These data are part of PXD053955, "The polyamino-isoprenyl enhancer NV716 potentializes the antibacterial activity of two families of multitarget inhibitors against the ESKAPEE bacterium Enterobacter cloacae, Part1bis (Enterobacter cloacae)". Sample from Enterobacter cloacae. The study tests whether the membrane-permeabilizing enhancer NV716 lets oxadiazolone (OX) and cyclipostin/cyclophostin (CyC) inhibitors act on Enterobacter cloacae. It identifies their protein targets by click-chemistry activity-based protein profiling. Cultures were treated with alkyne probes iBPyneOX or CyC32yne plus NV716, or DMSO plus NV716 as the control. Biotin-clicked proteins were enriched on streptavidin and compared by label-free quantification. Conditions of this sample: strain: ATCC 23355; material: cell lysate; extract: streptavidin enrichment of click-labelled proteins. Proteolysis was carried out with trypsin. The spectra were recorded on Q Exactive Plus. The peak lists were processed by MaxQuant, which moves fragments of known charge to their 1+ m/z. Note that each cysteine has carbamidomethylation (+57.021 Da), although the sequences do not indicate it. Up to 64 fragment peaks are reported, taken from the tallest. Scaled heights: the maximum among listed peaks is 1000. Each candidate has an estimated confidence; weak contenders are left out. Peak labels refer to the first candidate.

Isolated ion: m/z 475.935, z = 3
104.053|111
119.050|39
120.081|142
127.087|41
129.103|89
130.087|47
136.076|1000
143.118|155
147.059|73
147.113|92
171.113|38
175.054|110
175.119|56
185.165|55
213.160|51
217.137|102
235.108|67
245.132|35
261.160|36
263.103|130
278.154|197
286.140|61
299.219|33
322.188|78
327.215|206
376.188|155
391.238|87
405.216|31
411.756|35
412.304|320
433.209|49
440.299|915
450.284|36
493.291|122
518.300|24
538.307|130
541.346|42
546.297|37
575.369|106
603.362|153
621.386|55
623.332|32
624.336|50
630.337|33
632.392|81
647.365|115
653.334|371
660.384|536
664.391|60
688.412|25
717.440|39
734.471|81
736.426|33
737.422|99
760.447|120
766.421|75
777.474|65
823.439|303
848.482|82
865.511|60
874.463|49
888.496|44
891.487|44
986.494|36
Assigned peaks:
y1+ +K 147.113
y2+ +M 278.154
y3+ +L 391.238
y4+ +F 538.307
y5+ +D 653.334
y6+ +I 766.421
y7+ +G 823.439
b3+ +RVA 327.215
b4+ +L 440.299
b5+ +Y 603.362
b6+ +G 660.384
b8+ +ID 888.496
y1-H2O+ 129.103
y1-NH3+ 130.087
a3+ 299.219
a4+ 412.304
a5+ 575.369
a6+ 632.392
internal VA-CO 143.118
internal VA 171.113
internal LM-CO 217.137
internal DF-CO 235.108
internal LM 245.132
internal FL 261.160
internal DF 263.103
internal GID 286.140
internal IDF 376.188
internal ALYG 405.216
internal GIDF 433.209
imm. M 104.053
imm. F 120.081
imm. Y 136.076
Likeliest peptide: RVALYGIDFLMK
Match confidence: confident
Could also be: -
PTMs: none | Elemental formula: C67H108N16O16S | Intensity explained: 76% | Bonds covered: 9 of 11 | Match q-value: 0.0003 | Precursor neutral mass: 1424.783 Da | Order taken from the database: R1-A3